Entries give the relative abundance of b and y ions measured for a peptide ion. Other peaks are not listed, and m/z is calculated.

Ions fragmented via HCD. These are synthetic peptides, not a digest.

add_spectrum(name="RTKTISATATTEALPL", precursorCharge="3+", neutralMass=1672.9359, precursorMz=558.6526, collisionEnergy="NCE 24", peak_mz=[229.155, 342.239, 566.820, 631.341, 666.859, 723.402], rel=[10000, 200, 200, 1400, 3799, 1801], annotation=["y2", "y3", "b11++", "b12++", "b13++", "b14++"])

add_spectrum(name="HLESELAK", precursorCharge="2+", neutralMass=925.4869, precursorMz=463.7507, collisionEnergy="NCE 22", peak_mz=[147.113, 218.150, 251.150, 331.234, 355.179, 380.193, 460.277, 547.309, 596.267, 676.351, 709.352, 780.389, 789.435], rel=[4700, 1899, 6499, 1400, 400, 500, 300, 1200, 2800, 8901, 3899, 6099, 10000], annotation=["y1", "y2", "b2", "y3", "b6++", "b3", "y4", "y5", "b5", "y6", "b6", "b7", "y7"])

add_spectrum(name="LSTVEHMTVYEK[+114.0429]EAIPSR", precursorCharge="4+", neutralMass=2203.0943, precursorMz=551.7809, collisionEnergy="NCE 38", peak_mz=[175.119, 180.106, 201.123, 262.151, 359.204, 457.756, 472.288, 522.278, 543.325, 667.341, 672.367, 798.381, 831.396, 899.429, 914.505, 998.498, 1043.548, 1206.611, 1406.727], rel=[2100, 400, 1700, 400, 10000, 400, 2600, 200, 6201, 400, 5498, 800, 200, 300, 1300, 300, 700, 400, 200], annotation=["y1", "y3++", "b2", "y2", "y3", "y7++", "y4", "y8++", "y5", "b6", "y6", "b7", "b13++", "b8", "y7", "b9", "y8", "y9", "y11"])

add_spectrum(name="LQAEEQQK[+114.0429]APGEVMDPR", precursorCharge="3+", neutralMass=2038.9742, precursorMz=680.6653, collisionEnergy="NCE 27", peak_mz=[175.119, 242.150, 272.172, 313.187, 442.230, 450.716, 518.239, 571.272, 617.308, 671.333, 699.331, 746.350, 803.372, 827.389, 899.923, 900.424, 971.461, 1140.564, 1213.599], rel=[500, 2500, 10000, 700, 500, 900, 400, 700, 700, 800, 700, 300, 600, 800, 1500, 8799, 1200, 1500, 400], annotation=["y1", "b2", "y2", "b3", "b4", "y8++", "y4", "b5", "y5", "y11++", "b6", "y6", "y7", "b7", "y15++", "y8", "y9", "b9", "y10"])

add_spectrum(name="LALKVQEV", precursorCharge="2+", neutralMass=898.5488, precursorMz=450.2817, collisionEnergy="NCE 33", peak_mz=[118.086, 185.128, 247.129, 298.213, 375.187, 474.256, 525.376, 602.351, 653.434, 715.435, 782.477, 786.472], rel=[8901, 10000, 1100, 1100, 3301, 1300, 2200, 4800, 1700, 7700, 1600, 5298], annotation=["y1", "b2", "y2", "b3", "y3", "y4", "b5", "y5", "b6", "y6", "b7", "y7"])

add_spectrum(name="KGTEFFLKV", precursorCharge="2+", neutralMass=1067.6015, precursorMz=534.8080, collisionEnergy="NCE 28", peak_mz=[118.086, 186.124, 246.181, 359.265, 416.214, 476.269, 506.334, 563.282, 653.402, 710.351, 782.445, 823.435, 883.492, 940.514, 951.530], rel=[641, 257, 3463, 513, 257, 769, 257, 898, 385, 2564, 257, 10000, 385, 2436, 1026], annotation=["y1", "b2", "y2", "y3", "b4", "b8++", "y4", "b5", "y5", "b6", "y6", "b7", "y7", "y8", "b8"])

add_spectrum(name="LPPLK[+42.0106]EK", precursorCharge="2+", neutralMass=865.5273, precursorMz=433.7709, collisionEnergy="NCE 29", peak_mz=[147.113, 211.144, 276.155, 328.703, 377.229, 446.261, 559.345, 656.398, 753.451], rel=[200, 1300, 100, 1700, 9102, 1200, 600, 10000, 1400], annotation=["y1", "b2", "y2", "y5++", "y6++", "y3", "y4", "y5", "y6"])

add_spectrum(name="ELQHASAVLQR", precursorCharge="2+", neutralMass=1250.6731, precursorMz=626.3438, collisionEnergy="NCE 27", peak_mz=[175.119, 303.178, 371.193, 416.262, 441.251, 505.281, 508.251, 515.330, 579.289, 586.367, 673.399, 744.436, 836.426, 881.495, 1009.554], rel=[2554, 851, 1277, 1277, 6807, 1277, 1489, 851, 2340, 1489, 7661, 10000, 638, 7871, 1064], annotation=["y1", "y2", "b3", "y3", "y8++", "y9++", "b4", "y4", "b5", "y5", "y6", "y7", "b8", "y8", "y9"])

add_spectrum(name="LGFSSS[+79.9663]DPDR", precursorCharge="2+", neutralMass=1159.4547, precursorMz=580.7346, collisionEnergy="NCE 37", peak_mz=[171.113, 175.119, 387.199, 502.226, 843.288, 1047.378], rel=[1400, 2700, 10000, 600, 500, 300], annotation=["b2", "y1", "y3", "y4", "y7", "y9"])

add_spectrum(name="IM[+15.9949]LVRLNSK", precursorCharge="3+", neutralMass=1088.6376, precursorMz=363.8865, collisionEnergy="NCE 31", peak_mz=[147.113, 234.145, 261.127, 309.190, 348.188, 358.724, 415.266, 461.272, 472.273, 488.784, 617.373, 716.441, 829.525], rel=[7119, 2727, 1970, 606, 1364, 2878, 10000, 909, 606, 9395, 2878, 5454, 1364], annotation=["y1", "y2", "b2", "y5++", "y3", "y6++", "y7++", "y4", "b8++", "y8++", "y5", "y6", "y7"])

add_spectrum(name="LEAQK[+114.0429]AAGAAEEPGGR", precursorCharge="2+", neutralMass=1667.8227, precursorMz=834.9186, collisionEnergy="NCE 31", peak_mz=[175.119, 232.140, 243.134, 289.162, 314.171, 386.215, 442.230, 513.272, 515.257, 614.307, 644.300, 678.337, 684.367, 713.855, 715.337, 755.405, 778.377, 786.374, 826.442, 843.396, 883.463, 914.433, 954.500, 985.470, 1025.537, 1154.580, 1227.608, 1283.623, 1355.666, 1426.703], rel=[300, 100, 2600, 200, 1300, 7402, 2800, 1400, 2000, 1000, 1400, 800, 1600, 1801, 3000, 1300, 1300, 1700, 1600, 7500, 300, 8101, 600, 10000, 300, 200, 2600, 500, 300, 400], annotation=["y1", "y2", "b2", "y3", "b3", "y4", "b4", "b10++", "y5", "y12++", "y6", "y13++", "b5", "y14++", "y7", "b6", "y15++", "y8", "b7", "y9", "b8", "y10", "b9", "y11", "b10", "b11", "y12", "b12", "y13", "y14"])

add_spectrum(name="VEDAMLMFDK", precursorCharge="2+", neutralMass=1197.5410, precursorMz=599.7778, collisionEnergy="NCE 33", peak_mz=[147.113, 229.118, 262.140, 344.145, 392.690, 409.208, 415.182, 540.249, 546.223, 653.333, 784.373, 855.410, 970.437, 1099.480], rel=[1500, 8398, 3101, 3501, 100, 6299, 800, 5898, 300, 4099, 3101, 2900, 10000, 3701], annotation=["y1", "b2", "y2", "b3", "y6++", "y3", "b4", "y4", "b5", "y5", "y6", "y7", "y8", "y9"])

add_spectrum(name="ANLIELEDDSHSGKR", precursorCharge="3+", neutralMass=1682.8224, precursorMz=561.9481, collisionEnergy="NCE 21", peak_mz=[186.087, 299.171, 336.183, 412.255, 451.210, 515.731, 541.298, 572.273, 636.794, 693.336, 749.878, 806.900], rel=[2900, 2600, 100, 900, 200, 800, 200, 2100, 10000, 7500, 4199, 300], annotation=["b2", "b3", "y6++", "b4", "y8++", "y9++", "b5", "y10++", "y11++", "y12++", "y13++", "y14++"])